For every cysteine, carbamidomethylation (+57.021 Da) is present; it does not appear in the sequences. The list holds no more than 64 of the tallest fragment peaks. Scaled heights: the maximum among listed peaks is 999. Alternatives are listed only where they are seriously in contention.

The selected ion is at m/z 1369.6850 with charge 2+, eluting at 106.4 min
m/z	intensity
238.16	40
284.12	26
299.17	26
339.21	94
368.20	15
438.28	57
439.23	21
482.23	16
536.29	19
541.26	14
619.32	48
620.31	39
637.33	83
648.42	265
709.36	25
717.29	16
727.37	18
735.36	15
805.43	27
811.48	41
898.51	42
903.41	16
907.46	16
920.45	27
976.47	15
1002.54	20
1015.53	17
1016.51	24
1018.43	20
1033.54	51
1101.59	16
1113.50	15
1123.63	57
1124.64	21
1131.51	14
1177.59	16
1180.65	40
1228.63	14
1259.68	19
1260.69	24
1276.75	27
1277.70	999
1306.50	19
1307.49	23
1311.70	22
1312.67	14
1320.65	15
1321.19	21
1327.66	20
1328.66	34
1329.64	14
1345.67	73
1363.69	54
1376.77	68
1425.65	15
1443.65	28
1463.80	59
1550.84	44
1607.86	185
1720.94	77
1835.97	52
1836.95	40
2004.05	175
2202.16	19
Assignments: 238.16 is y2+ +GR[+6.0201] | 339.21 is y3+ +T | 438.28 is y4+ +V | 648.42 is y6+ +PI | 811.48 is y7+ +Y | 898.51 is y8+ +S | 1123.63 is y10+ +PQ | 1180.65 is y11+ +G | 1277.70 is y12+ +P | 1376.77 is y13+ +V | 1463.80 is y14+ +S | 1550.84 is y15+ +S | 1607.86 is y16+ +G | 1720.94 is y17+ +I | 1835.97 is y18+ +D | 2004.05 is y20+ +PA | 1002.54 is y20++ | 2202.16 is y22+ +PT | 1101.59 is y22++ | 299.17 is b3+ +ANL | 903.41 is b9+ | 1018.43 is b10+ +D | 1131.51 is b11+ +I | 1259.68 is y12-H2O+ | 1260.69 is y12-NH3+ | 439.23 is b5-H3PO4+ | 536.29 is b6-H3PO4+ | 637.33 is b7-H3PO4+ | 717.29 is b7-H2O+ | 805.43 is b9-H3PO4+ | 920.45 is b10-H3PO4+ | 1033.54 is b11-H3PO4+ | 1113.50 is b11-H2O+ | 1177.59 is b13-H3PO4+ | 1363.69 is b15-H3PO4+ | 1443.65 is b15-H2O+ | 284.12 is PAD internal | 482.23 is PTPAD internal | 541.26 is PADIGS internal
Hits: {"ANLAS[+79.9663]PTPADIGSSVPGPQSYPIVTGR[+6.0201]": "almost certain, 98%"}
PTMs: phosphorylation on S5 and a heavy SILAC label on R27
Formula: C110[13C]6H187N32O42P
Intensity explained: 83%
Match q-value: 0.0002
Protein: Paired box protein Pax-5 (PAX5, Q02548)
Location: 279-305
Organism: Homo sapiens
Neutral mass: 2737.355 Da

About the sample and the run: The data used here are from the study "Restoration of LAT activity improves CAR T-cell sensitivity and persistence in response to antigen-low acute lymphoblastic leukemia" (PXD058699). Derived from Homo sapiens. Sample conditions: strain: Jurkat (CD22BBz CAR clone) co-incubated with NALM6; material: cells; time: 15 min co-incubation; extract: phosphopeptides (TiO2 and Fe-NTA enrichment); fraction: high pH fraction 6. Enzymatic digestion was performed using trypsin. These are HCD spectra acquired on Q Exactive HF-X.